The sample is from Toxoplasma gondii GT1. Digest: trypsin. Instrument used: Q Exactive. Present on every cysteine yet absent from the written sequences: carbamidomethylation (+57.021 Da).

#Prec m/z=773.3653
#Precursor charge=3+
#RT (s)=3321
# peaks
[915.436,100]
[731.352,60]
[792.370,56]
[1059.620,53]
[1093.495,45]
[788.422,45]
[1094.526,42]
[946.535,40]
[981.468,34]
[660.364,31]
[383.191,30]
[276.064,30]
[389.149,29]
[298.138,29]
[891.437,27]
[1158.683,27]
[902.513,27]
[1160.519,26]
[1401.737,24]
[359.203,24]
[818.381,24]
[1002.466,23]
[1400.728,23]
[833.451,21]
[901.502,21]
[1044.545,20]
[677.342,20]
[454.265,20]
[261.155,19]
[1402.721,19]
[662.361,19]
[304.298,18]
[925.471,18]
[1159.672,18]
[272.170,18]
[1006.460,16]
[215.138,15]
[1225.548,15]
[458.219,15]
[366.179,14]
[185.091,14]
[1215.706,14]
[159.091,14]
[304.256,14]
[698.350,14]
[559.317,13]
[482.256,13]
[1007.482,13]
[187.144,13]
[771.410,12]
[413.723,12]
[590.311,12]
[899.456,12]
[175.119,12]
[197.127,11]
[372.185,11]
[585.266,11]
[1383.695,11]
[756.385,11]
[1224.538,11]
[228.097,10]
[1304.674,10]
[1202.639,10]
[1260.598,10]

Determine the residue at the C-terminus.
Lysine, symbol K.

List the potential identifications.
SKLEGFFGDLMSDVDSSLENK (confidence 99%)

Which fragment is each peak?
261.155: y2, 590.311: y5, 677.342: y6, 792.370: y7, 891.437: y8, 1006.460: y9, 1093.495: y10, 1224.538: y11, 981.468: b9, 372.185: y3-H2O, 1225.548: y11 isotope

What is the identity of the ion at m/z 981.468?
You are looking at b9 at m/z 981.468, which corresponds to the first 9 residues (SKLEGFFGD), charge 1+.